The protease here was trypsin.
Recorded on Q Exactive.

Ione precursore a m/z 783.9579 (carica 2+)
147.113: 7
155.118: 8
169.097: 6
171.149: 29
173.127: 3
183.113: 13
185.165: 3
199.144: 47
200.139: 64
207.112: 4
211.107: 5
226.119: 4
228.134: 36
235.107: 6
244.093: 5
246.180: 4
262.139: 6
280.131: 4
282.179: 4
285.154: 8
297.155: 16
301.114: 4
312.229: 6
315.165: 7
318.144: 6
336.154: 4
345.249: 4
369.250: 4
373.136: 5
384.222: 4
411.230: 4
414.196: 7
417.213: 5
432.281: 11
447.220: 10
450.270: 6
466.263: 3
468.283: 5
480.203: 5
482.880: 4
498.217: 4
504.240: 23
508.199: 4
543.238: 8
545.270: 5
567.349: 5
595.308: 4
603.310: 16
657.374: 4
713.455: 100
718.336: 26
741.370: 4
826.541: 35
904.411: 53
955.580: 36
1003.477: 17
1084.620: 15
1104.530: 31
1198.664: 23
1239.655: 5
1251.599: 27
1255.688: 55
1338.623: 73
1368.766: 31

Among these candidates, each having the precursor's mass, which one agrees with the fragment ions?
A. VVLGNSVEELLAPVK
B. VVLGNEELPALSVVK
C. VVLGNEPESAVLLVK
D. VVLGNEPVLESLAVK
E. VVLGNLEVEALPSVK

Select B (VVLGNEELPALSVVK). Matching b and y ions: 9 for A, 15 for B, 10 for C, 10 for D and 9 for E.

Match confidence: high
Marked peaks: y1 = 147.113, internal-PA = 169.097, a2 = 171.149, b2 = 199.144, internal-NE = 244.093, y2 = 246.180, internal-LPA = 282.179, internal-LGN = 285.154, internal-GNE = 301.114, b3 = 312.229, y3 = 345.249, b4 = 369.250, internal-NEE = 373.136, internal-VLGN = 384.222, internal-LGNE = 414.196, y4 = 432.281, b5-NH3 = 466.263, internal-PALSV = 468.283, internal-PALSVV = 567.349, b6-NH3 = 595.308, y7 = 713.455, b7 = 741.370, y8 = 826.541, y9 = 955.580, y10 = 1084.620, y11 = 1198.664, y12 = 1255.688, y13 = 1368.766
Another precursor seems to contribute: NISFTVWDVGGQDK [z=2] - b2 = 228.134, y2 = 262.139, b3 = 315.165, y4 = 447.220, y5 = 504.240, y6 = 603.310, y7 = 718.336, y8 = 904.411, y9 = 1003.477, y10 = 1104.530, y11 = 1251.599, y12 = 1338.623